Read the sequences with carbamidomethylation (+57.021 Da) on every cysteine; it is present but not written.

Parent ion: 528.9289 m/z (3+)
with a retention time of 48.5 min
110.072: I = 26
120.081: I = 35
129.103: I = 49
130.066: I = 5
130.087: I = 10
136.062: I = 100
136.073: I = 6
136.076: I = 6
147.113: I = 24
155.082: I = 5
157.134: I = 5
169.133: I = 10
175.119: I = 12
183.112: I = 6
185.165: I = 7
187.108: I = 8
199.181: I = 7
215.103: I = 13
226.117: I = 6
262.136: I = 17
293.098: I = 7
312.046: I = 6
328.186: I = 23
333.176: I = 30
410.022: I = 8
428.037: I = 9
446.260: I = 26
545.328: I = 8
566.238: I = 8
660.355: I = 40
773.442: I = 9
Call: M(ox)NKT(ph)QLIDVIADK
Confidence: 99%
Not ruled out: -
PTMs: oxidation on M1 and phosphorylation on T4; Chemical formula: C64H114N17O25PS; Mass error: +1.2 ppm; Cleavages seen: 7 of 12; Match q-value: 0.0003; Neutral mass: 1583.765 Da
Assigned peaks:
m/z 129.103: y1-H2O+
m/z 130.087: y1-NH3+
m/z 147.113: y1+
m/z 262.136: y2+
m/z 328.186: int. IDV
m/z 333.176: y3+
m/z 446.260: y4+
m/z 545.328: y5+
m/z 660.355: y6+
m/z 773.442: y7+

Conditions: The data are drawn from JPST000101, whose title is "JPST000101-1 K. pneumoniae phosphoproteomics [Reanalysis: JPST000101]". The specimen is from Klebsiella pneumoniae. Sample conditions: extract: phosphopeptide enrichment. The protein sample was treated with trypsin for digestion. Instrument | TripleTOF 5600.